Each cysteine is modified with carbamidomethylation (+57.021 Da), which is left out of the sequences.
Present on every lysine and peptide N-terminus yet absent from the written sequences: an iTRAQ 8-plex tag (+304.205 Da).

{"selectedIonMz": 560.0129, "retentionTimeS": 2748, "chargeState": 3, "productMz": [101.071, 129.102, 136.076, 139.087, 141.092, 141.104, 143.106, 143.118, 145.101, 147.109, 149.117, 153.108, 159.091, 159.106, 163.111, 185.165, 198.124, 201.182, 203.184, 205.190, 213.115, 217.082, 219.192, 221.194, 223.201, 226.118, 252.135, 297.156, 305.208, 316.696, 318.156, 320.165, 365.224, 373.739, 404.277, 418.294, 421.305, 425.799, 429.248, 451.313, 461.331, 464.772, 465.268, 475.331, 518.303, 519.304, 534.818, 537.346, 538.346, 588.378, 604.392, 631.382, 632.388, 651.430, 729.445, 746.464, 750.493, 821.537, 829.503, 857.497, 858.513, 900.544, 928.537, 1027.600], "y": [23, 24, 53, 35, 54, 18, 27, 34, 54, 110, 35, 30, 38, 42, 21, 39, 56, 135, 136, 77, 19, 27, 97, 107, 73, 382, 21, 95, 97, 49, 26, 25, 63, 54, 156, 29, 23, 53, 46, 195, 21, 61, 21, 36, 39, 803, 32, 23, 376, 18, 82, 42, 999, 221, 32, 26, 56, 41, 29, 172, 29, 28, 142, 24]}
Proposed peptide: VDLPQAVLSK
Probability: 0.99
Other possibilities: none in contention
Calculated monoisotopic mass: 1677.0286 Da
Error: -7.0 ppm
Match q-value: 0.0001
Precursor neutral mass: 1677.017 Da
Residues the ladder does not order: none
Fragment ions: y1 +K = 451.313; y2 +S = 538.346; y3 +L = 651.430; y4 +V = 750.493; y5 +A = 821.537; b1 +V = 404.277; b2 +D = 519.304; b3 +L = 632.388; b4 +P = 729.445; b5 +Q = 857.497; b6 +A = 928.537; b7 +V = 1027.600; a3 = 604.392; a5 = 829.503; a6 = 900.544; internal PQ-CO = 198.124; internal PQ = 226.118; internal PQA = 297.156; Imm-Q = 101.071; tag ion = 305.208

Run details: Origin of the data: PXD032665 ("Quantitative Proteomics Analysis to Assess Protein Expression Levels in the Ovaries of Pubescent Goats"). The sample originates from Capra hircus. Sample conditions: strain: Anhui white goat; material: ovary; itraq mix: prepubertal and pubertal ovaries. Proteolytic enzyme: trypsin. For these measurements the instrument was Q Exactive HF.